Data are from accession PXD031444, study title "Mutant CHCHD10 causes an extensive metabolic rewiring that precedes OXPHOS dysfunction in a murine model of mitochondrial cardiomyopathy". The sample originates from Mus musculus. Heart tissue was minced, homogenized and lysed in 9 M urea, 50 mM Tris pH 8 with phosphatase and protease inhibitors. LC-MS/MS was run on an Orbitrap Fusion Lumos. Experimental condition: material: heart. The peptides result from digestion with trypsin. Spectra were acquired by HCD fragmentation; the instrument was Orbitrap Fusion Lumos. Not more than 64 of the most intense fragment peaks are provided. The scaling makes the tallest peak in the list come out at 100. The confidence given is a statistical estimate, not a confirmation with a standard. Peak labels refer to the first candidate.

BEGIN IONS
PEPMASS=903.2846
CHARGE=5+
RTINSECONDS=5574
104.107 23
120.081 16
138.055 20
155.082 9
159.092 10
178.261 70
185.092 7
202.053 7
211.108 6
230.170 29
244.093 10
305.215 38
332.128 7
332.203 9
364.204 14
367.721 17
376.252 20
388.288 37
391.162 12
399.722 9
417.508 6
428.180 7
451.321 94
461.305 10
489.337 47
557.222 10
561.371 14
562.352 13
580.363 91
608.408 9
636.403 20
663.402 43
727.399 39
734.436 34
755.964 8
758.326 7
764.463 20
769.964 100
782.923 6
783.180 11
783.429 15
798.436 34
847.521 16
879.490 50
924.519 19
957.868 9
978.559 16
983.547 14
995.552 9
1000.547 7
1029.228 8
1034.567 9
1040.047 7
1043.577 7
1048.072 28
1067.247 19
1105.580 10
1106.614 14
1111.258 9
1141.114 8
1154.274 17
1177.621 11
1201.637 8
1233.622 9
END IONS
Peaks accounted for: 451.321 -> y1, 580.363 -> y2, 727.399 -> y3, 364.204 -> y3(2+), 798.436 -> y4, 399.722 -> y4(2+), 376.252 -> b1, 489.337 -> b2, 636.403 -> b3, 764.463 -> b4, 879.490 -> b5, 978.559 -> b6, 1106.614 -> b7, 769.964 -> b8(2+), 983.547 -> b12(2+), 1048.072 -> b13(2+), 1141.114 -> b14(2+), 957.868 -> b17(3+), 1000.547 -> b18(3+), 1043.577 -> b19(3+), 1067.247 -> b20(3+), 1177.621 -> b23(3+), 562.352 -> y2-H2O, 663.402 -> y3-CH4SO, 332.203 -> y3-CH4SO(2+), 734.436 -> y4-CH4SO, 367.721 -> y4-CH4SO(2+), 847.521 -> y5-CH4SO, 608.408 -> a3, 185.092 -> PS internal, 244.093 -> QD internal, 332.128 -> EAM internal, 391.162 -> FQD internal, 428.180 -> PSQD internal, 557.222 -> PSQDE internal, 561.371 -> QK[TMTpro] internal, 120.081 -> imm. F, 159.092 -> imm. W, 305.215 -> whole tag
Peptide: [TMTpro]-ALFQDVQK[TMTpro]PSQDEWGK[TMTpro]TQEAMEAALAM[Oxidation]EK[TMTpro] [99%]
Calculated monoisotopic mass: 4511.3823 Da | Precursor mass error: +1.0 ppm | Share of listed intensity explained: 72% | Backbone bonds with an ion: 20 of 28 | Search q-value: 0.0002 | Observed mass: 4511.387 Da | Order not fixed by the main ion series: P9-D12, G15-T17, M21-A23, A24-L25